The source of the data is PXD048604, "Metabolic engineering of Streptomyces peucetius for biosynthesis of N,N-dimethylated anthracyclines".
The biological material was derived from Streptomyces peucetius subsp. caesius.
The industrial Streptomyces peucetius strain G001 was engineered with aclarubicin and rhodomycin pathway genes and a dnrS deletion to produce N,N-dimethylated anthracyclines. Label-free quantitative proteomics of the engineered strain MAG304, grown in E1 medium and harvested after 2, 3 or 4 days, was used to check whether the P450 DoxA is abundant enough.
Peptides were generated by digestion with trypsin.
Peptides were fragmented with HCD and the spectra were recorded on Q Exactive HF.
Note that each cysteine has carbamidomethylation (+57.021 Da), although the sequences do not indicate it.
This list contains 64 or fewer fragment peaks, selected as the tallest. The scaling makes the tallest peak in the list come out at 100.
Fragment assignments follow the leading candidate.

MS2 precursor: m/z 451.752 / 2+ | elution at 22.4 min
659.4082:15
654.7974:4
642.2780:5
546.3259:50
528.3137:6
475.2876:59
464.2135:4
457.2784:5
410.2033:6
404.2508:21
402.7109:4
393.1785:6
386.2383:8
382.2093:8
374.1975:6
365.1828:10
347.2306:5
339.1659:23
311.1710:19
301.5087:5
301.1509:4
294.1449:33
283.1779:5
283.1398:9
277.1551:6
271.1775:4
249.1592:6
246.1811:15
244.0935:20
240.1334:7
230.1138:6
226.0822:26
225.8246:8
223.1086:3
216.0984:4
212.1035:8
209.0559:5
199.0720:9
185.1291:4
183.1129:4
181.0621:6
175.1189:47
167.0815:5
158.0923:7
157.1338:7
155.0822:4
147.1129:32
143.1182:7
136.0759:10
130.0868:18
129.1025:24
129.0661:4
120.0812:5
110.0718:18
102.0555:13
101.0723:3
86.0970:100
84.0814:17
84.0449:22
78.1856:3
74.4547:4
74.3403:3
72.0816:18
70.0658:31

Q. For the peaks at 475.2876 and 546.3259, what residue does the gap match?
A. Taking the difference yields 71.0383, in agreement with alanine (A), residue mass 71.0371.

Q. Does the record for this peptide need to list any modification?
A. No modification to report.

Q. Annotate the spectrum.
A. 147.11 y1; 246.18 y2; 347.23 y3; 404.25 y4; 475.29 y5; 546.33 y6; 659.41 y7; 244.09 b2; 129.10 y1-H2O; 130.09 y1-NH3; 386.24 y4-H2O; 457.28 y5-H2O; 528.31 y6-H2O; 226.08 b2-H2O; 339.17 b3-H2O; 410.20 b4-H2O; 102.06 a1; 216.10 a2; 101.07 internal AG-CO; 129.07 internal AG; 157.13 internal LA-CO; 185.13 internal LA; 212.10 internal AGT-H2O; 230.11 internal AGT; 301.15 internal AAGT; 72.08 V immonium; 84.04 E-H2O immonium; 84.08 K-NH3 immonium; 86.10 L/I immonium

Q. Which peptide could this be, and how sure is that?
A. ENLAAGTVK (99%)

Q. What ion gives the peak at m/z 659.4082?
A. The peak at m/z 659.4082 is the ion y7, which here means the last 7 residues (LAAGTVK), charge 1+.

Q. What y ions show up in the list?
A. y1, y2, y3, y4, y5, y6 and y7.

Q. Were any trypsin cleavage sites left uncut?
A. No missed cleavages.